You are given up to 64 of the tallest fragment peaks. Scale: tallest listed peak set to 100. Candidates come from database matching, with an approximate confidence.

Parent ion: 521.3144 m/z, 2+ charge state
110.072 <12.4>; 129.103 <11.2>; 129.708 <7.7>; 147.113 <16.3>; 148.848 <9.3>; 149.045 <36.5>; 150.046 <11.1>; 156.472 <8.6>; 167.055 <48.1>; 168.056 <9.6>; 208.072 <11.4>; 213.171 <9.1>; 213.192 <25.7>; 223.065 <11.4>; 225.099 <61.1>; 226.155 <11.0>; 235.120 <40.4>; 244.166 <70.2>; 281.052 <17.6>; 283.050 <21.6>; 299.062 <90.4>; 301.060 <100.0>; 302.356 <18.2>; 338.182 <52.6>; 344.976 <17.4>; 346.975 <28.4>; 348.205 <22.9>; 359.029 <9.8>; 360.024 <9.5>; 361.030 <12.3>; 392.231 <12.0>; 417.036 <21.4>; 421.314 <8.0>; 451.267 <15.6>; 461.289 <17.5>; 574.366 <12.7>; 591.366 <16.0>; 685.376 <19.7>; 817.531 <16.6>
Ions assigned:
* 110.072 = imm(H)
* 129.103 = y_1-H2O
* 147.113 = y_1
* 225.099 = b_2
* 226.155 = y_2-H2O
* 244.166 = y_2
* 338.182 = b_3
* 348.205 = internal IPH
* 451.267 = b_4
* 461.289 = internal HLIP
* 591.366 = y_5
* 685.376 = b_6
* 817.531 = y_7
Assignment: SHLIPHLPK
Probability correct: 0.99
Mods: none; Elemental formula: C49H80N14O11; Calculated mass: 1040.6131 Da; Mass error: +1.1 ppm; Intensity explained: 36%; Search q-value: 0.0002; Species: Saccharomyces cerevisiae; Neutral mass: 1040.614 Da; Order taken from the database: S1-H2, P5-H6

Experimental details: The sample was prepared from Saccharomyces cerevisiae. Experimental condition: material: isolated mitochondria; extract: digitonin-solubilised protein complexes, blue native gel slice; fraction: gel slice 113. Proteolytic enzyme: trypsin. These spectra were measured on Orbitrap Exploris 480.